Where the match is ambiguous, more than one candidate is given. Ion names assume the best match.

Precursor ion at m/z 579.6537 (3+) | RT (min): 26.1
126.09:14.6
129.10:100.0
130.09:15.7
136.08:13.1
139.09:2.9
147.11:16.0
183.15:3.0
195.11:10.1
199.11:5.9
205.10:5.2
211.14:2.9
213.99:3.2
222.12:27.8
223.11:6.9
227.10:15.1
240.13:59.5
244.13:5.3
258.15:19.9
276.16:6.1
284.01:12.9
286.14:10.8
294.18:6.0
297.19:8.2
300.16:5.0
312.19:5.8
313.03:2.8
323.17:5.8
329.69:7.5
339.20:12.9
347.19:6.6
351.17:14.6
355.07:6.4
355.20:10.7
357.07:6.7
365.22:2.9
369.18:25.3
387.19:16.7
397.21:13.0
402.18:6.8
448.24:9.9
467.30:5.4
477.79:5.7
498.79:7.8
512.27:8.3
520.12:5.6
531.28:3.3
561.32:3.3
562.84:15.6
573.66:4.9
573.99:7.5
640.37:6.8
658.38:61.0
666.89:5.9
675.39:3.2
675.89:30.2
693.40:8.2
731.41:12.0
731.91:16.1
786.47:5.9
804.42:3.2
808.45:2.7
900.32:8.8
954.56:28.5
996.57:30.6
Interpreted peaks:
- y1 +K, 147.11
- y2 +E, 276.16
- y3 +A, 347.19
- y4 +T, 448.24
- y5 +L, 561.32
- y6 +P, 658.38
- y6++, 329.69
- y7 +K, 786.47
- y9 +PA, 954.56
- y9++, 477.79
- y10++ +K[Acetyl], 562.84
- y12++ +PE, 675.89
- b2 +EK, 258.15
- b3 +E, 387.19
- b13++, 731.41
- y1-H2O, 129.10
- y1-NH3, 130.09
- y6-H2O, 640.37
- y12-H2O++, 666.89
- b2-H2O, 240.13
- b3-H2O, 369.18
- b9-H2O++, 531.28
- prec-H2O+++, 573.66
- internal-PL-CO, 183.15
- internal-EP-CO, 199.11
- internal-PL, 211.14
- internal-EP, 227.10
- internal-PLT-H2O, 294.18
- internal-PAK, 297.19
- internal-EK[Acetyl], 300.16
- internal-PLT, 312.19
- internal-K[Acetyl]PA, 339.20
- internal-KEP, 355.20
- internal-PEK[Acetyl], 397.21
- internal-K[Acetyl]PAK, 467.30
- internal-PLTAE, 512.27
- internal-PEK[Acetyl]PAK, 693.40
- immonium K(ac)-NH3, 126.09
- prec-H2O+++ 13C, 573.99
- b13++ 13C, 731.91
Ranking:
1) EKEPEK[Acetyl]PAKPLTAEK: 85%
2) EKEPEKPAK[Acetyl]PLTAEK: 15%
Same sequence; the site is what is uncertain.
Formula: C77H129N19O26; Monoisotopic mass: 1735.9356 Da; Matched intensity: 75%; Precursor neutral mass: 1735.939 Da; Residues the ladder does not order: E1-K2, P4-E5, P7-A8

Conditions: Sample from Homo sapiens. The protease used was trypsin. For these spectra the fragmentation method was HCD.